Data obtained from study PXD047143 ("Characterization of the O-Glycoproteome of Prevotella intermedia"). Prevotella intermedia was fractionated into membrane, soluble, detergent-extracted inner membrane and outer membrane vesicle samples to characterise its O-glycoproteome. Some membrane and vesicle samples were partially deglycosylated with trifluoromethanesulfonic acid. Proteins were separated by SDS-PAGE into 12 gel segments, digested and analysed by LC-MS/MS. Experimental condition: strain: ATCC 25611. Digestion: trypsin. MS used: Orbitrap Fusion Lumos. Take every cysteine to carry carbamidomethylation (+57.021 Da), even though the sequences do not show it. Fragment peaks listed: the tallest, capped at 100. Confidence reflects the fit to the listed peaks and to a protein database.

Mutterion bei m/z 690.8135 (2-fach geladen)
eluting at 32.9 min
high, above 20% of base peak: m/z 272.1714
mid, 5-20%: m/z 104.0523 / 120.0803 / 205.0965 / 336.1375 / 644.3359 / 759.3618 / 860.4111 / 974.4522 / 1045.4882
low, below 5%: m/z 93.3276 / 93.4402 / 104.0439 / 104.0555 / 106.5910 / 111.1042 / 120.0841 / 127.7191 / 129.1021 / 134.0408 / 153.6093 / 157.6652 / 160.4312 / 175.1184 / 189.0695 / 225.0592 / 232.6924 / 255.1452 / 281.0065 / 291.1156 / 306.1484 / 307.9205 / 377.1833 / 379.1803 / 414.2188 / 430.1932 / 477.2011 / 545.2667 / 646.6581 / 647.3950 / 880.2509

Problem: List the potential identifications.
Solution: FGMANTDVTGDPR (near certain, 99%)

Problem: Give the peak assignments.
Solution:
272.1714 → y2
974.4522 → y9
336.1375 → b3
104.0523 → immonium M
759.3618 → y7
860.4111 → y8
1045.4882 → y10
120.0803 → immonium F
205.0965 → b2
644.3359 → y6
545.2667 → y5
175.1184 → y1
255.1452 → y2-NH3
430.1932 → int(NTDV)
189.0695 → int(GM)